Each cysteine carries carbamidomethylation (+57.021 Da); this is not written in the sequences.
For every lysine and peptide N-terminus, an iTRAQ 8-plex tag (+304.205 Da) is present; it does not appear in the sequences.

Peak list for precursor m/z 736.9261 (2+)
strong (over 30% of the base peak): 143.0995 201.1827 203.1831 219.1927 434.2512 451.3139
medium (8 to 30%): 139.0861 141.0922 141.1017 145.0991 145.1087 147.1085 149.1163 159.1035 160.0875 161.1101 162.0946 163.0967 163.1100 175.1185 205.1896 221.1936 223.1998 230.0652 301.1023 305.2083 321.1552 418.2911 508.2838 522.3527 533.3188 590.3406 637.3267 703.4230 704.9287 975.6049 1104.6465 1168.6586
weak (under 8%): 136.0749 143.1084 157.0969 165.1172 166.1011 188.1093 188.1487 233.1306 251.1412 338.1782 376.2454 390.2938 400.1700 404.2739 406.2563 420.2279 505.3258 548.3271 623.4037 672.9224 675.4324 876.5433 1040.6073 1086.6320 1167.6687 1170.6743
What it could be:
1. EVGLM[Oxidation]TAK [0.90]
Theoretical neutral mass: 1471.8530 Da
Mass error: -10.4 ppm
Explained intensity: 24%
Cleavages seen: 7 of 7
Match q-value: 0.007
From protein: Light-independent protochlorophyllide reductase subunit B (chlB, B0JGE2)
Location: 224-231
Residues whose order the peaks leave open: none
Fragment matches:
  305.2083 tag ion
  406.2563 a1
  434.2512 b1
  451.3139 y1
  505.3258 a2
  522.3527 y2
  533.3188 b2
  590.3406 b3
  623.4037 y3
  675.4324 a4
  703.4230 b4
  704.9287 precursor-CH4SO^2
  876.5433 y6-CH4SO
  975.6049 y7-CH4SO

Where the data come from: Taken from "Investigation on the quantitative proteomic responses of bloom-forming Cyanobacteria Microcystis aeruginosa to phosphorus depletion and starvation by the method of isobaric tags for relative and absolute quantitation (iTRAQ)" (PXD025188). This one is from Microcystis aeruginosa. Experimental condition: strain: FACHB-905; material: cells; medium: BG-11 with varied phosphorus; time: 7 days; mixed conditions: phosphorus 5.4 mg/L (2 replicates), 0.054 mg/L (3 replicates), 0 mg/L (3 replicates); fraction: SCX fraction 7. The proteins were cleaved with trypsin. Data were collected with HCD fragmentation on Q Exactive HF.